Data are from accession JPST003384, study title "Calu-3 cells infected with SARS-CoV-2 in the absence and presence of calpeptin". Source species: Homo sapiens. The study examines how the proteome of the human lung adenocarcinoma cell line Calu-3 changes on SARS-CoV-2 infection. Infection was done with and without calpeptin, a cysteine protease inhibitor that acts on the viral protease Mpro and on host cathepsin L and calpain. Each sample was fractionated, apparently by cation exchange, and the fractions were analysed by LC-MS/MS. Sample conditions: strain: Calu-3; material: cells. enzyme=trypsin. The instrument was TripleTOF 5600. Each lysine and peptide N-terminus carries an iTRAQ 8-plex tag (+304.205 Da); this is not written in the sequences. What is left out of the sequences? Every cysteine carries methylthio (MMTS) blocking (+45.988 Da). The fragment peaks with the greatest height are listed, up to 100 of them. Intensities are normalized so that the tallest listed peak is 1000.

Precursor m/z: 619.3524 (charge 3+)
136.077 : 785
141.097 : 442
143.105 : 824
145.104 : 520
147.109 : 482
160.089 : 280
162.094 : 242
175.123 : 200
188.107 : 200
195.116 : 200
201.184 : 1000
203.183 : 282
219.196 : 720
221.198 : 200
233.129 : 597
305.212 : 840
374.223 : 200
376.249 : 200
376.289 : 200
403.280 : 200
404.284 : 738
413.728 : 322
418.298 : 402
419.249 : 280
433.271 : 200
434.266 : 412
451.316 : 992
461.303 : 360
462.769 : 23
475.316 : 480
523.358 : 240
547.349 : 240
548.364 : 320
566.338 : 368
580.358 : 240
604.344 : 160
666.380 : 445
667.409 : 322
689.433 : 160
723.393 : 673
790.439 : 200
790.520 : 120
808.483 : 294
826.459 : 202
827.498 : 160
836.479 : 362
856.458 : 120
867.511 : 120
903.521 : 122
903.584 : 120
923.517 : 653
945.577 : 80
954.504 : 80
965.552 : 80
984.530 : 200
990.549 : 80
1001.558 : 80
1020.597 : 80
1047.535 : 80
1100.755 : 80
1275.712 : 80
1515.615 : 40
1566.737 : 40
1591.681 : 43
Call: VFDGIPPPYDK, 0.99
Chemical formula: C74[13C]14H134N18[15N]2O23; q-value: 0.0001; Precursor neutral mass: 1855.035 Da
Identified fragments:
ion	m/z
Imm-Y	136.077
cleaved tag	305.212
a1	376.289
b1	404.284
y4^2+	413.728
y1	451.316
a2	523.358
y2	566.338
b3	666.380
b4	723.393
a5	808.483
y4	826.459
b5	836.479
y5	923.517